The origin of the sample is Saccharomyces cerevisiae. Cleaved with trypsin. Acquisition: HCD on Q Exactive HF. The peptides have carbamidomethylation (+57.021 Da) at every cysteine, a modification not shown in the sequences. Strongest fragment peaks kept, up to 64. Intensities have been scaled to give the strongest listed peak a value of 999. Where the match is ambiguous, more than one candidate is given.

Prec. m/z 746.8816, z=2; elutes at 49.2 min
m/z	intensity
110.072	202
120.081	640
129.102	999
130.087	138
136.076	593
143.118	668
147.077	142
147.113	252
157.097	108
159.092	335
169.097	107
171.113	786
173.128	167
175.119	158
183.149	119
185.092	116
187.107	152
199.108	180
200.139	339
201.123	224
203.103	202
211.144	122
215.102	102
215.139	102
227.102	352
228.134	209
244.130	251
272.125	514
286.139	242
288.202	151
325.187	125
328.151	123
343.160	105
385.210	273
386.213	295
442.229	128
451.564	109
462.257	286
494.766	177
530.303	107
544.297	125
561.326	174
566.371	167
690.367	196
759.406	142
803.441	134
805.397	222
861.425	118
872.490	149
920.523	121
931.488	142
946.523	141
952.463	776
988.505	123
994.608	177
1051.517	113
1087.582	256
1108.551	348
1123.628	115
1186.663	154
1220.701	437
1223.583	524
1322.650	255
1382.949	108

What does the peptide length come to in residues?
The peptide is 14 residues long.

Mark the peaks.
{"129.10": "y1-H2O", "171.11": "b2", "952.46": "y8", "143.12": "a2", "120.08": "imm F", "1223.58": "y11", "272.13": "internal VDG", "1108.55": "y10", "462.26": "y4", "385.21": "b4", "1322.65": "y12", "147.11": "y1", "244.13": "y2-H2O", "805.40": "y7", "690.37": "y6", "561.33": "y5", "130.09": "y1-NH3", "442.23": "b5", "544.30": "y5-NH3"}

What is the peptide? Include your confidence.
AVVDGVFDEVSLDK
Confidence in the match: secure

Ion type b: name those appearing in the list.
b2, b4 and b5.

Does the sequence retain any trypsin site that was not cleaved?
Missed sites: 0.

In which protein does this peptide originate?
Peroxiredoxin TSA1 (TSA1, P34760), residues 16 to 29.

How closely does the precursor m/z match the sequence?
Using the theoretical m/z of 746.8801, one obtains an error of +2.0 ppm.